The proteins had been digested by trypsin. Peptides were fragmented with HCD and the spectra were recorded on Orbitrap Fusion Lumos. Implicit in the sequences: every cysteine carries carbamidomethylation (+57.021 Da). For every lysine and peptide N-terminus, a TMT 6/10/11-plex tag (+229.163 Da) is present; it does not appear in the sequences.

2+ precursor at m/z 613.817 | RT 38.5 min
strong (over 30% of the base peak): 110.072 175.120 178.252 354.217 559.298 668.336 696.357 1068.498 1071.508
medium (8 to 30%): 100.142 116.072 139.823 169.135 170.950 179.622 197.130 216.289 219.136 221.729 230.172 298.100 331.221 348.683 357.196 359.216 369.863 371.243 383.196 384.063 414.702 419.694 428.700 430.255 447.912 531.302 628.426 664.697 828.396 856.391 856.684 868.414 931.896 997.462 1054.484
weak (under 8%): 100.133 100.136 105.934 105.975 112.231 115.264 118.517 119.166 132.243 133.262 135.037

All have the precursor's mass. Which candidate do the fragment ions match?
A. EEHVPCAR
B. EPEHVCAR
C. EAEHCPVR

Choice C, EAEHCPVR.

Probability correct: 0.95
Peak identities:
m/z 559.298: b3
m/z 696.357: b4
m/z 175.120: y1
m/z 354.217: y3-NH3
m/z 668.336: y5
m/z 110.072: Imm-H
m/z 856.391: b5
m/z 868.414: y7
m/z 348.683: b4++
m/z 298.100: internal HC
m/z 828.396: a5
m/z 169.135: internal PV-CO
m/z 331.221: a1
m/z 197.130: internal PV
m/z 230.172: whole tag
m/z 359.216: b1
m/z 531.302: a3
m/z 430.255: b2
m/z 428.700: b5++
m/z 371.243: y3
m/z 419.694: b5-H2O++